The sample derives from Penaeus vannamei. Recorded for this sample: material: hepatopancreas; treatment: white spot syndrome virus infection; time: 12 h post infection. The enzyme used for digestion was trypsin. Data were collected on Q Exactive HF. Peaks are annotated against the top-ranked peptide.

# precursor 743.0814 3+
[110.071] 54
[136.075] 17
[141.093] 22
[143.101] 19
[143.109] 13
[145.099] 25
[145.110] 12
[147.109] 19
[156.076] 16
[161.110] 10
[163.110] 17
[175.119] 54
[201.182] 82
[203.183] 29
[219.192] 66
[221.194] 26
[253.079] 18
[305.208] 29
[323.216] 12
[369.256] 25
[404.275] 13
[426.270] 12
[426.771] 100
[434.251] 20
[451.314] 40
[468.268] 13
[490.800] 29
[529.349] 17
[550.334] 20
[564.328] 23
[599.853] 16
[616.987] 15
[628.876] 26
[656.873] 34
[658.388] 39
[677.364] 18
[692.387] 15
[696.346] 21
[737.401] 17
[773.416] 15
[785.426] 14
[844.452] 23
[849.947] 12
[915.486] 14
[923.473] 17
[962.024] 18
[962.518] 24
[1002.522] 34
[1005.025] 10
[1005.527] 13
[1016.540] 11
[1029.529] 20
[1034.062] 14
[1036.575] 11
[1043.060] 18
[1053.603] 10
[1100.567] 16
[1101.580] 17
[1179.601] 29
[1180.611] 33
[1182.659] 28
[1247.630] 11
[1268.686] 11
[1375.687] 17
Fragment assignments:
y1: 175.119
b1^2+: 369.256
b2^2+: 426.771
b3^2+: 490.800
y5: 529.349
b4^2+: 564.328
b5^2+: 599.853
b6^2+: 656.873
y6: 658.388
b7^2+: 692.387
precursor-NH3^3+: 737.401
y7: 773.416
b9^2+: 785.426
y8: 844.452
b10^2+: 849.947
y9: 915.486
y10: 1029.529
y11: 1100.567
y11 isotope: 1101.580
y12: 1247.630
y13: 1375.687
Rank 1: [iTRAQ8plex]-K[iTRAQ8plex]N[Deamidated]QFANAADEAVAIR (confidence 99%)
Backbone bonds with an ion: 11 of 14
Order not fixed by the main ion series: A11-I14